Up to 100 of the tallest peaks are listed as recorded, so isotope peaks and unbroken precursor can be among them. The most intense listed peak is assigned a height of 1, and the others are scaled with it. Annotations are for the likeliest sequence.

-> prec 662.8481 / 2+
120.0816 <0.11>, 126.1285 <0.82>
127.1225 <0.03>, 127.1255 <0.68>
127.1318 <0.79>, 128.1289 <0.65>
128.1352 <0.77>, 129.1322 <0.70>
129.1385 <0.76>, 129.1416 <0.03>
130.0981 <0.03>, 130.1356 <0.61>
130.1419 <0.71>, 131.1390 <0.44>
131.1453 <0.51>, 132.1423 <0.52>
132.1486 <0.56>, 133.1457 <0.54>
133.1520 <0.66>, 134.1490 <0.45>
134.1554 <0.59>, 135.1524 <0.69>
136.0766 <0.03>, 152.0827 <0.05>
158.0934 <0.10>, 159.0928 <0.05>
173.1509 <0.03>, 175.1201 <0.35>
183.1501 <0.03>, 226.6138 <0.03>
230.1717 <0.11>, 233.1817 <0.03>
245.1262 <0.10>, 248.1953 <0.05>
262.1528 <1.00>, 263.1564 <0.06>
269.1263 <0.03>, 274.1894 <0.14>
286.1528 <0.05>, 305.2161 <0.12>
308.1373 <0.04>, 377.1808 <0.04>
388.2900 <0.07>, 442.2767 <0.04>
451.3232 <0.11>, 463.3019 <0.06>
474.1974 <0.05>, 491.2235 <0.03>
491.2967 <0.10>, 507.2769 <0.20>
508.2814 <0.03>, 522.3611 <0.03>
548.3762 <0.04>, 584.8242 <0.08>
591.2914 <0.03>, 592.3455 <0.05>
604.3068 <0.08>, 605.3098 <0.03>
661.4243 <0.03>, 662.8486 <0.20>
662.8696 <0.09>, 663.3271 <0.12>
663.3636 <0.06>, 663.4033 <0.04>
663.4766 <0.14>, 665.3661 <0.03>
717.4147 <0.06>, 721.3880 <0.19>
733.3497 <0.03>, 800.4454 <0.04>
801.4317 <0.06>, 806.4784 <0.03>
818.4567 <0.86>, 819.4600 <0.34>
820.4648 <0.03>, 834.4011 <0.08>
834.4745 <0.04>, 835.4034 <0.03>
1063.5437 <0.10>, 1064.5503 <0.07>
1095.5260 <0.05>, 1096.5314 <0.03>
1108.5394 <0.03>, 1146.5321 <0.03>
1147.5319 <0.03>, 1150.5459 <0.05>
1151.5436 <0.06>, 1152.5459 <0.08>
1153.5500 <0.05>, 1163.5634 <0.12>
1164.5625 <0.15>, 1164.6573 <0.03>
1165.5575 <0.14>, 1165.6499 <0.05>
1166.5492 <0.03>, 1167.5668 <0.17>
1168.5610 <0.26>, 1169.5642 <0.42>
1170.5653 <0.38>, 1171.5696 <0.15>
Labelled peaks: y(1) +R (175.12), y(2) +S (262.15), y(3) +D (377.18), y(4) +N (491.22), y(5) +I (604.31), y(6) +E (733.35), y(7) +T (834.40), b(1) +(tmtpro)-W (491.30), b(2) +T (592.35), b(3) +E (721.39), b(4) +I (834.47), b(6) +ND (1063.54), y(1)-NH3 (158.09), y(2)-NH3 (245.13), y(4)-NH3 (474.20), a(1) (463.30), a(4) (806.48), prec++ (662.85), imm W (159.09), intact tag (305.22), tag reporter (126.13), tag reporter (127.12), tag reporter (127.13), tag reporter (127.13), tag reporter (128.13), tag reporter (128.14), tag reporter (129.13), tag reporter (129.14), tag reporter (129.14), tag reporter (130.14), tag reporter (130.14), tag reporter (131.14), tag reporter (131.15), tag reporter (132.14), tag reporter (132.15), tag reporter (133.15), tag reporter (133.15), tag reporter (134.15), tag reporter (134.16), tag reporter (135.15), y(2) isotope (263.16), y(5) isotope (605.31), y(7) isotope (835.40), b(6) isotope (1064.55)
Peptide candidates:
1. (tmtpro)-WTEINDSR (very strong)
PTMs: a TMTpro tag on the N-terminus | Chemical formula: C51[13C]7H90N14[15N]2O19 | Calculated monoisotopic mass: 1323.6744 Da | Matched intensity: 72% | Bond coverage: 7 of 7 | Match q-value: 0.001 | Protein: FAST kinase domain-containing protein 4 (Tbrg4, Q91YM4) | Position in protein: 213-220 | Organism: Mus musculus | Observed mass: 1323.682 Da | Residues the ladder does not order: none

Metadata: The biological source of the sample is Mus musculus. Digestion: trypsin. For these measurements the instrument was Orbitrap Exploris 480 and fragmentation was done by HCD.